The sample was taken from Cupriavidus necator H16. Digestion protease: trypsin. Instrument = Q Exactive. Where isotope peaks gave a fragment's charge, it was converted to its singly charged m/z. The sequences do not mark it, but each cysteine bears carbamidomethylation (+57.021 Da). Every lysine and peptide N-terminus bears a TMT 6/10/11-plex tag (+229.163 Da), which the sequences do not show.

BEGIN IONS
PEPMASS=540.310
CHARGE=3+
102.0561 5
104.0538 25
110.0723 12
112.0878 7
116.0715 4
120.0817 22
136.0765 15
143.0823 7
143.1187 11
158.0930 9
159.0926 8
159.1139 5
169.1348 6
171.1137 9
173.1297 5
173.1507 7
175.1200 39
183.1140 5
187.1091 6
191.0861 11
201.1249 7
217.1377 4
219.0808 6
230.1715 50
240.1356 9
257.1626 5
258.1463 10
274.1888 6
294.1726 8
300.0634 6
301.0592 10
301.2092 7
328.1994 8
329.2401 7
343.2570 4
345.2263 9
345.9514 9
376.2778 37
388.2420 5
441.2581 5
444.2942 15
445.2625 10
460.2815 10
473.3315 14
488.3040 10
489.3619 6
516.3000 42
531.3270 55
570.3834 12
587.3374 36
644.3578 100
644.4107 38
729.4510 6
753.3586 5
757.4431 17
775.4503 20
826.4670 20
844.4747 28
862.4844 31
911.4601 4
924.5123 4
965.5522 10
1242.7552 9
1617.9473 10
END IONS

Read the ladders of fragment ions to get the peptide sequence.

Charge 3+ and m/z 540.310 put the neutral mass of the precursor at 1617.908 Da.

y series, C-terminal residue first, counted from water plus a proton (19.018):
y1 175.1200: +156.1022 = R
y2 274.1888: +99.0688 = V
y3 345.2263: +71.0375 = A
y4 444.2942: +99.0679 = V
y5 531.3270: +87.0328 = S
y6 644.4107: +113.0837 = L/I
y7 775.4503: +131.0396 = M
y8 862.4844: +87.0341 = S
Subtract the last y ion from the whole peptide (MH+): 756.43 = a gap (residues unknown)

b fragments, read from the N-terminus, starting with one proton (1.007):
b1 301.2092: +300.2019 = A with the terminal +229.16
b2 388.2420: +87.0328 = S
b3 445.2625: +57.0205 = G
b4 516.3000: +71.0375 = A
b5 587.3374: +71.0374 = A
b6 644.3578: +57.0204 = G
b7 757.4431: +113.0853 = L/I
b8 844.4747: +87.0316 = S

It matches ASGAAGLSMLSVAVR, which is 1617.908 Da by calculation. These steps cannot tell L from I.

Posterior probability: 0.99
Fragment matches: b6 644.3578; y5 531.3270; intact tag 230.1715; b4 516.3000; y1 175.1200; y6 644.4107; b5 587.3374; y8 862.4844; b8 844.4747; imm. M 104.0538; y7 775.4503; b8-H2O 826.4670; b7 757.4431; y4 444.2942; int. GL-CO 143.1187; int. SM-CO 191.0861; int. GLS 258.1463; b3 445.2625; a4 488.3040; int. GLS-H2O 240.1356; y1-NH3 158.0930; y3 345.2263; int. GL 171.1137; y3-NH3 328.1994; int. AA 143.0823; b1 301.2092; int. LS 201.1249; imm. R-NH3 112.0878; int. SV 187.1091; int. SM 219.0808; a7 729.4510; y2 274.1888; y2-NH3 257.1626; int. LS-CO 173.1297; int. LS-H2O 183.1140; int. SV-CO 159.1139; b2 388.2420